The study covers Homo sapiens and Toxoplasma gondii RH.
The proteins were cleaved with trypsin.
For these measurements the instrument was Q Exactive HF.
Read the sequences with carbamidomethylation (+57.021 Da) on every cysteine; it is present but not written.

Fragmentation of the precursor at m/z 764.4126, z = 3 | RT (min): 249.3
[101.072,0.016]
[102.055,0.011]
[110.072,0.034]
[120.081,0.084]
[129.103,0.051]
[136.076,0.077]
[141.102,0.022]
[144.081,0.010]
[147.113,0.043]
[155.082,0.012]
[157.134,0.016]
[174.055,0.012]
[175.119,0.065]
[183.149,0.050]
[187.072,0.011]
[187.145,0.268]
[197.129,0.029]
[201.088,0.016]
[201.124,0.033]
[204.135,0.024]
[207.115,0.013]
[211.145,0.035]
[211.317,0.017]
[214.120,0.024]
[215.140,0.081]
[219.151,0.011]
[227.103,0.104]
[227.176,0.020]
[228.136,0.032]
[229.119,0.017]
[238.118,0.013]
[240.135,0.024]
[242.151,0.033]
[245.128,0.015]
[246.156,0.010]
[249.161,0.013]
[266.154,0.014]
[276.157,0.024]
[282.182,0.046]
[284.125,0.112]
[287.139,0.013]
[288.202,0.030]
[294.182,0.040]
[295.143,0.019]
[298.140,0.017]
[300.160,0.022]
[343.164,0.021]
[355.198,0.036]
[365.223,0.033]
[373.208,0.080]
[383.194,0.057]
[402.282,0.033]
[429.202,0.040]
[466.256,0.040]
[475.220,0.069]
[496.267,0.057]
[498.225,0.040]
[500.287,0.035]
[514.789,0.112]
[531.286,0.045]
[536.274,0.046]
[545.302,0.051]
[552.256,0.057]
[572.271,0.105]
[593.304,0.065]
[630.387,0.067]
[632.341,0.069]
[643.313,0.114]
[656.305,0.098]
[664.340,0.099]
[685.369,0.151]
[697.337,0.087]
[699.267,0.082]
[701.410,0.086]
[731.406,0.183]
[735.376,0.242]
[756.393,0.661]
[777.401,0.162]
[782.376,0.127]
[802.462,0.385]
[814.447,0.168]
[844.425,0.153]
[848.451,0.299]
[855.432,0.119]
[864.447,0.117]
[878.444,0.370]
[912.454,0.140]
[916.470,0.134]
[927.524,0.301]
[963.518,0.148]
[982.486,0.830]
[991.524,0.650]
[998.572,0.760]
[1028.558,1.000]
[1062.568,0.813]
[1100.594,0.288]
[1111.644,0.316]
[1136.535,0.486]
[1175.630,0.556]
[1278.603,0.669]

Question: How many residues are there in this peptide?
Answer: Number of residues: 22.

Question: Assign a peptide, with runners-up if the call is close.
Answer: APPVYDIPEPIAPETAADALLK
Est. probability: 99%
Next best: n/a

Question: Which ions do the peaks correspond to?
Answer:
ion	m/z
y1	147.113
y3^2+	187.145
y6	630.387
y7	701.410
y8	802.462
y9^2+	466.256
y10	1028.558
y10^2+	514.789
b3	266.154
b4	365.223
b6	643.313
b7	756.393
b9	982.486
y1-H2O	129.103
a2	141.102
int(PIA)	282.182
int(PPV)	294.182
int(APE)	298.140
int(PVYD)	475.220
int(PPVYD)	572.271
Imm-E	102.055
Imm-Y	136.076